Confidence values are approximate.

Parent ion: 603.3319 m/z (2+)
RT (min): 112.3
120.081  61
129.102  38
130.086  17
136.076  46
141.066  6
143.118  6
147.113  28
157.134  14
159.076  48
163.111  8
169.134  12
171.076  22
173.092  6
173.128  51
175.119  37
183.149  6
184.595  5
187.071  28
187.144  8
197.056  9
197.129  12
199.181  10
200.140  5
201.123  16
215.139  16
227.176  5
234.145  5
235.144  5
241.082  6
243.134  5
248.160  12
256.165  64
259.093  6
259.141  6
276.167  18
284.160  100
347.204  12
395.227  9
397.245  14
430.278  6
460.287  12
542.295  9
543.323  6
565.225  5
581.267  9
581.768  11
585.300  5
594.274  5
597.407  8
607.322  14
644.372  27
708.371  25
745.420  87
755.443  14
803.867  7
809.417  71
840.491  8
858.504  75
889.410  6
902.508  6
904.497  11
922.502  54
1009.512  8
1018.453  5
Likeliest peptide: [+42.0106]-GAILTTM[+15.9949]LATR
Assignment confidence: 85%
Runners-up: none in contention
Modified residues: acetylation on the N-terminus and oxidation on M7; Elemental formula: C51H92N14O17S; Mass error: +0.6 ppm; Share of listed intensity explained: 51%; Backbone bonds with an ion: 9 of 10; Measured neutral mass: 1204.649 Da; Order taken from the database: G1-A2
Fragment assignments: 175.119: y1; 276.167: y2; 347.204: y3; 460.287: y4; 607.322: y5; 708.371: y6; 809.417: y7; 922.502: y8; 171.076: b2; 284.160: b3; 397.245: b4; 259.141: y2-17; 543.323: y5-64; 644.372: y6-64; 745.420: y7-64; 858.504: y8-64; 904.497: y8-18; 256.165: a3

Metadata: This sample is of Homo sapiens origin. Digested with trypsin. Acquired on Q Exactive HF with HCD.